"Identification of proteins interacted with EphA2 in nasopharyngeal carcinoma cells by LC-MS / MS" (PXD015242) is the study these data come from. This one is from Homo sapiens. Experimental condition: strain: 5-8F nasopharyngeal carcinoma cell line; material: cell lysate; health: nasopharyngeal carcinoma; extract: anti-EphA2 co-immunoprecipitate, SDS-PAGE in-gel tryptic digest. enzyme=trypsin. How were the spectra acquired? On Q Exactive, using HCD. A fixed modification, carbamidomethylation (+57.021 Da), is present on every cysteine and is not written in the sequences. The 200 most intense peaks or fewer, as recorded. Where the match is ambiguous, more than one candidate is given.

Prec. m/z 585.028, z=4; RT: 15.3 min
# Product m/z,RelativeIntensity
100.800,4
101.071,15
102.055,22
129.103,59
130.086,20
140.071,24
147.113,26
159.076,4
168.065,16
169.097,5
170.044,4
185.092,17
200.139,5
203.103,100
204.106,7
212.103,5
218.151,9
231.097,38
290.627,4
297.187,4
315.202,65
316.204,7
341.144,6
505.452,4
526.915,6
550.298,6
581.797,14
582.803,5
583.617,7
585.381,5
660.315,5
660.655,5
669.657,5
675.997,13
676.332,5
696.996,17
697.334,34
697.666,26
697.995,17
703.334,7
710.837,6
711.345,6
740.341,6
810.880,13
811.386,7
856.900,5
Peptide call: TEQTEKAEEETRM[Oxidation]ENSLPAK
Assignment confidence: high, 90%
PTMs: oxidation on M13
Chemical formula: C94H157N27O40S
Theoretical neutral mass: 2336.0802 Da
Protein match: GRB10-interacting GYF protein 2 (GIGYF2, Q6Y7W6)
Position in protein: 402-421
Taxon: Homo sapiens
Residues whose order the peaks leave open: T1-E2, T4-K6, A7-E8, T11-L17
Annotation: y1 147.113, y2 218.151, y3 315.202, y10^2+ 581.797, y12^2+ 710.837, y14^2+ 810.880, y17^3+ 660.315, b2 231.097, y1-H2O 129.103, y1-NH3 130.086, y2-H2O 200.139, b3-H2O 341.144, a2 203.103, internal PA 169.097, Q immonium 101.071, E immonium 102.055, a2 M+1 204.106, y3 M+1 316.204, y17^3+ M+1 660.655, y12^2+ M+1 711.345, y14^2+ M+1 811.386